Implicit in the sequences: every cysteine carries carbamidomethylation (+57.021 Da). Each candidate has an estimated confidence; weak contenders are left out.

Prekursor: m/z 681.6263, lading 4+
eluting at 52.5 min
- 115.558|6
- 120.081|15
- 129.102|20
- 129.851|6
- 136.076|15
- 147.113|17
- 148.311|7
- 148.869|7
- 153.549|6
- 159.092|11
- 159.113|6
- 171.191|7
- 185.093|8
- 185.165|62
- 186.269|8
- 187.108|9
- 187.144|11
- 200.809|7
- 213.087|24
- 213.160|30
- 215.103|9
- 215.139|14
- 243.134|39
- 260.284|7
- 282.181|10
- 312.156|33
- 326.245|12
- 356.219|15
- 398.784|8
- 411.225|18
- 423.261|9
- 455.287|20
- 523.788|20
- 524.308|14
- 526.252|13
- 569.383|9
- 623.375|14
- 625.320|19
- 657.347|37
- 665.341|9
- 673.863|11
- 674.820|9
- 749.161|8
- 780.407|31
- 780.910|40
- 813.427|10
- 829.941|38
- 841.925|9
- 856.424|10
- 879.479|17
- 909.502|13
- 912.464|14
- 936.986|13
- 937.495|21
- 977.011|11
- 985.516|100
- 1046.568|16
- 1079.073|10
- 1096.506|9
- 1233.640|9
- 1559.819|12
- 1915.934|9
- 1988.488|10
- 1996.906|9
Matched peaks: y1 +K = 147.113, y3 +YL = 423.261, y8 = 909.502, y9 +H = 1046.568, y9^2 = 523.788, y14 = 1559.819, y14^2 = 780.407, y15^2 +V = 829.941, y16^2 +V = 879.479, y17^2 +D = 936.986, y18^2 +P = 985.516, y18^3 = 657.347, b2 +VI = 213.160, b3 +L = 326.245, b4 +E = 455.287, y1-18 = 129.102, y18-17^2 = 977.011, a2 = 185.165, internal SV-28 = 159.113, internal PD-28 = 185.093, internal SV = 187.108, internal PD = 213.087, internal DV = 215.103, internal LE-28 = 215.139, internal LE = 243.134, internal VPD = 312.156, internal ILE = 356.219, internal VPDV = 411.225, internal PDVVD = 526.252, internal PDVVDV = 625.320, immonium Y = 136.076, y14^2 iso1 = 780.910, y17^2 iso1 = 937.495
Ranking:
- VILEISVPDVVDVLADHKTDAAYLK | 99%
PTMs: none
Formula: C124H203N29O39
Intensity explained: 73%
Specificity: one end was not made by the enzyme
Order not shown by the fragments: V1-I2, I5-V7, D12-D16, K18-A22, Y23-L24

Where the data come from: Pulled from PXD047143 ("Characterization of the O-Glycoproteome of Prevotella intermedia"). This one is from Prevotella intermedia ATCC 25611 = DSM 20706. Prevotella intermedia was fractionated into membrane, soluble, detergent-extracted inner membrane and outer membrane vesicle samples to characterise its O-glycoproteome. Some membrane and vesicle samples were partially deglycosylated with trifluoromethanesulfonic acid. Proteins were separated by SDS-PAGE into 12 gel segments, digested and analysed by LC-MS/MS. Sample conditions: strain: ATCC 25611. Protein digestion was performed with trypsin. The mass spectrometer used for acquisition was Orbitrap Fusion Lumos.